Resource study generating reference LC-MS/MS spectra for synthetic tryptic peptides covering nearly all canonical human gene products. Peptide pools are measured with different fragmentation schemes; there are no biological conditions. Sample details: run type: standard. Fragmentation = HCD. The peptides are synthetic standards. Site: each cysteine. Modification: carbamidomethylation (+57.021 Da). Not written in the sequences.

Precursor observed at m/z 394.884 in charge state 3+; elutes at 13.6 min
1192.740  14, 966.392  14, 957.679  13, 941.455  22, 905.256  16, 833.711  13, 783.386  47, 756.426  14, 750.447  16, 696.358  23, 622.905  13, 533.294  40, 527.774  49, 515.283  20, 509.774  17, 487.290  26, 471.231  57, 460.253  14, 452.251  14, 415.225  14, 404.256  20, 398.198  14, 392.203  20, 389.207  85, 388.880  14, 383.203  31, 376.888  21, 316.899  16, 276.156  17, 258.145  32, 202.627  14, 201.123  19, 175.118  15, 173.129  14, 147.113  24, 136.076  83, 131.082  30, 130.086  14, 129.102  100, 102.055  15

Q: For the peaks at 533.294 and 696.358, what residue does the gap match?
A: The peaks are 163.064 apart, matching tyrosine (Y) with residue mass 163.063.

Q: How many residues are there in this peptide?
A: 10 residues in total.

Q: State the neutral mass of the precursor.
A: From (m/z − 1.00728) × 3 we get 1181.630 Da.

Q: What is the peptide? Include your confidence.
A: KLSASYEKEK
ID confidence: confident, 99%

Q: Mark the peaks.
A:
imm(E)	102.055
y1-H2O	129.102
y1-NH3	130.086
imm(Y)	136.076
y1	147.113
internal LS-CO	173.129
internal LS	201.123
y3++	202.627
y2-H2O	258.145
y2	276.156
precursor-H2O+++	388.880
precursor-NH3+++	389.207
y6++	392.203
y3	404.256
y8++	471.231
b5	487.290
b9-H2O++	509.774
y4-H2O	515.283
y9++	527.774
y4	533.294
y5	696.358
y6	783.386
y8	941.455

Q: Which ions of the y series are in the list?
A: y1, y2, y3, y4, y5, y6, y8 and y9.

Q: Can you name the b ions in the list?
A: b5.

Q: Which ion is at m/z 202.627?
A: Ion: y3++. m/z: 202.627. Corresponds to the last 3 residues (KEK), charge 2+.